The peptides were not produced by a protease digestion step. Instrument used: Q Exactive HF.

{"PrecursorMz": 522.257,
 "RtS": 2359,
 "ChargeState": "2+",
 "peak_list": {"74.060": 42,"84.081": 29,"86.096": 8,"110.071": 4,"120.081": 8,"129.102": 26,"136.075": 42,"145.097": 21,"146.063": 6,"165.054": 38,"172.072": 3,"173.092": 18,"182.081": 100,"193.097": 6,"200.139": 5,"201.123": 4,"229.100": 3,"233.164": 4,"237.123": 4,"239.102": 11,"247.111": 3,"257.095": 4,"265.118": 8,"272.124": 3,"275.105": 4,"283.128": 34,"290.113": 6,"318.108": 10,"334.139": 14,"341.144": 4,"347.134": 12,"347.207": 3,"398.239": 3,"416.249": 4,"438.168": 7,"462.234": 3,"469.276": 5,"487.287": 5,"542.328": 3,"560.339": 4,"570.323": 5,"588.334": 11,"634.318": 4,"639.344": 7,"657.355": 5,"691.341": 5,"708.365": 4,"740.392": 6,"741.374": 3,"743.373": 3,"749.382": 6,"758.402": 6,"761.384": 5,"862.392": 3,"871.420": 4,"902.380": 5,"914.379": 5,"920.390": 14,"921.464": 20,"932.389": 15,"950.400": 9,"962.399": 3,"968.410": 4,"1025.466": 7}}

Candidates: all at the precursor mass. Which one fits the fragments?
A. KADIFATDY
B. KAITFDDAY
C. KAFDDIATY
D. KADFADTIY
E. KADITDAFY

Answer: C
Series b and y, matched ions: 2 for A, 2 for B, 6 for C, 3 for D and 2 for E.

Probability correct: 0.99
Fragment ions:
182.081	y_1
136.075	imm. Y
74.060	imm. T
283.128	y_2
84.081	imm. K-NH3
334.139	internal AFD
265.118	y_2-H2O
120.081	imm. F
86.096	imm. L/I
761.384	b_7
200.139	b_2
347.207	b_3
462.234	b_4
743.373	b_7-H2O